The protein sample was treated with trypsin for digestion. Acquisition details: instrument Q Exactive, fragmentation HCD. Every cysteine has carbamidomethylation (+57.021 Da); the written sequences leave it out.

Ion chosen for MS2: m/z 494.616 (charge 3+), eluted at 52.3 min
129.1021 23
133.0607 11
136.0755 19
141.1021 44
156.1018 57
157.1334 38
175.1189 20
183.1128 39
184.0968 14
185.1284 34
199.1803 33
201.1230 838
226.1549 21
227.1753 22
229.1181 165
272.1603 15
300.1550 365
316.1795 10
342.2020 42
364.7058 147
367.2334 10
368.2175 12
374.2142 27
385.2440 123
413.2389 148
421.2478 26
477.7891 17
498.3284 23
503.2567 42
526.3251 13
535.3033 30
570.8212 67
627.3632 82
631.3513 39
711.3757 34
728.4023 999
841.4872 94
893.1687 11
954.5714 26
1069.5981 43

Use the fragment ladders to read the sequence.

The precursor ion (m/z 494.616, charge 3+) has a neutral mass of 1480.826 Da.

Series: y; read from: C-terminus; start: water plus a proton (19.018):
y1 175.1189: +156.1011 = R
y3 374.2142: +199.0953 = a gap that may be A + Q (this step gives no order)
y4 503.2567: +129.0425 = E
y5 631.3513: +128.0946 = K
y6 728.4023: +97.0510 = P
y7 841.4872: +113.0849 = L/I
y8 954.5714: +113.0842 = L/I
y9 1069.5981: +115.0267 = D
The last y ion falls 412.24 short of MH+, which corresponds to a stretch that the mass alone does not identify

The b-ion series, read from the N-terminus, with a start of 1.007 (one proton):
b2 229.1181: +228.1108 = a gap that may be D + L/I, or E + V, or M + P (this step gives no order)
b3 342.2020: +113.0839 = L/I
b4 413.2389: +71.0369 = A

Sequence with mass gaps: [228.1108 Da]LADLLPKE[199.0953 Da]R. Each L may be isoleucine.

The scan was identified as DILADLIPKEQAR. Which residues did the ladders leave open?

228.1108 Da is DI, whose residues add up to 228.111.
199.0953 Da is QA, whose residues add up to 199.096.
Total: 1480.825 Da calculated, 1480.826 Da from the precursor.

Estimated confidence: near certain
Identified fragments:
157.1334 → internal LA-CO
175.1189 → y1
185.1284 → internal LA
199.1803 → internal IL-CO
201.1230 → a2
226.1549 → internal PK
227.1753 → internal IL
229.1181 → b2
300.1550 → internal LAD
316.1795 → y5++
342.2020 → b3
364.7058 → y6++
374.2142 → y3
385.2440 → a4
413.2389 → b4
421.2478 → y7++
477.7891 → y8++
503.2567 → y4
535.3033 → y9++
570.8212 → y10++
627.3632 → y11++
631.3513 → y5
711.3757 → y6-NH3
728.4023 → y6
841.4872 → y7
954.5714 → y8
1069.5981 → y9